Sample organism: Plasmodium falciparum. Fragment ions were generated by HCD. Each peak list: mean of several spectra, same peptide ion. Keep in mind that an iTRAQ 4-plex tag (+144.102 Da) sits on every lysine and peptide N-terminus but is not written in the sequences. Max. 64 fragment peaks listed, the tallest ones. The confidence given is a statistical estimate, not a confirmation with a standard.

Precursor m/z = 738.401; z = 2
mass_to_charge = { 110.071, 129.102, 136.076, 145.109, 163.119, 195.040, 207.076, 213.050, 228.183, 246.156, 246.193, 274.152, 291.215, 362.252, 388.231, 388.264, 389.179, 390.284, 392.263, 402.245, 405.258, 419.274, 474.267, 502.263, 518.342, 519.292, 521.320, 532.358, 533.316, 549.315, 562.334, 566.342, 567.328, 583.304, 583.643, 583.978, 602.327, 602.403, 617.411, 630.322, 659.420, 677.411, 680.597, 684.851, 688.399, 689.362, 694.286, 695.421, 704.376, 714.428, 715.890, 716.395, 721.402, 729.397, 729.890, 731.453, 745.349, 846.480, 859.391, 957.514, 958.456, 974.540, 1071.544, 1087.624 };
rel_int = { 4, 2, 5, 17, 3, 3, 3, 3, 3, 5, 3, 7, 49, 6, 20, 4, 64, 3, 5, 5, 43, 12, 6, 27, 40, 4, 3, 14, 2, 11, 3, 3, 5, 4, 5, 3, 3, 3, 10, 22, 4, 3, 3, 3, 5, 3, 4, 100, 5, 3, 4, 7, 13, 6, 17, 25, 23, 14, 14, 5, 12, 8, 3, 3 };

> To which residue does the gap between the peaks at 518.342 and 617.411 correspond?
A gap of 99.069 fits valine (V), residue mass 99.068.

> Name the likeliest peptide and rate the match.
{"EDIQDNVINK": 0.99}

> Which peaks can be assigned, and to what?
b2 at 389.179, y1 at 291.215, y2 at 405.258, y3 at 518.342, b3 at 502.263, y5 at 731.453, b5 at 745.349, b4 at 630.322, y2-NH3 at 388.231, cleaved tag at 145.109, prec-NH3++ at 729.890, b6 at 859.391, y6 at 846.480, b7 at 958.456, y4 at 617.411, y7 at 974.540, b1 at 274.152, prec-H2O++ at 729.397, a3 at 474.267, a1 at 246.156, y7-NH3 at 957.514, y5-NH3 at 714.428, y8 at 1087.624, b8 at 1071.544, a4 at 602.327